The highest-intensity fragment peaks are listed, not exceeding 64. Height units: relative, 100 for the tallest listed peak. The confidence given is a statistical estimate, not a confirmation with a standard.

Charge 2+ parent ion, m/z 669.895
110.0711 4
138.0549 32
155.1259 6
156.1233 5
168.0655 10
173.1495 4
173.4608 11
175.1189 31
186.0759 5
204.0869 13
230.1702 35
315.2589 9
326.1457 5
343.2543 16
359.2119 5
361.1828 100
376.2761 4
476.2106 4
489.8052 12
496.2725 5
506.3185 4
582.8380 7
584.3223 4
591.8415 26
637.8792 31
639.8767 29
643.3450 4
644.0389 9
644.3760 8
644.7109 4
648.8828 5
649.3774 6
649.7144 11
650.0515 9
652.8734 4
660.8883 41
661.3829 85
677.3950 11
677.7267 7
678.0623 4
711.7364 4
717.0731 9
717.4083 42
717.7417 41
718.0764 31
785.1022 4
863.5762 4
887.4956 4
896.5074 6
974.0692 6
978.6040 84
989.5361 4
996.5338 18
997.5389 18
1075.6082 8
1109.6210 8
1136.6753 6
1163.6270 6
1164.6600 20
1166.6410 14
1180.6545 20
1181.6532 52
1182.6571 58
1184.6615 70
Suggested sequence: [+229.1629]-IYK[+229.1629]DGER (fairly high); or [+229.1629]-LYK[+229.1629]DGER (very low)
Leucine and isoleucine cannot be told apart here.
Mods: a TMT 6/10/11-plex tag on the N-terminus and a TMT 6/10/11-plex tag on K3 | Monoisotopic mass: 1337.7709 Da | Intensity explained: 43% | Backbone bonds with an ion: 5 of 6 | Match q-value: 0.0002 | Precursor neutral mass: 1337.775 Da | Order not fixed by the main ion series: G5-E6
Ion assignments (best match): 361.1828 = y3+; 661.3829 = parent-NH3++; 978.6040 = b4+; 660.8883 = parent-H2O++; 230.1702 = tag ion; 175.1189 = y1+; 1164.6600 = b6+; 997.5389 = y6+ M+1; 996.5338 = y6+; 343.2543 = b1+; 489.8052 = b4++; 315.2589 = a1+; 582.8380 = b6++; 1136.6753 = a6+; 506.3185 = b2+; 863.5762 = b3+; 476.2106 = y4+

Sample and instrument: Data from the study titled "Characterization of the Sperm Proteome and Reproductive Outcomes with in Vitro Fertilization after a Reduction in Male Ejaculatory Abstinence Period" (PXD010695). Source species: Homo sapiens. Sample conditions: material: sperm from semen; clinical group: normal. Cleavage enzyme: trypsin. For these measurements the instrument was Orbitrap Fusion and fragmentation was done by HCD.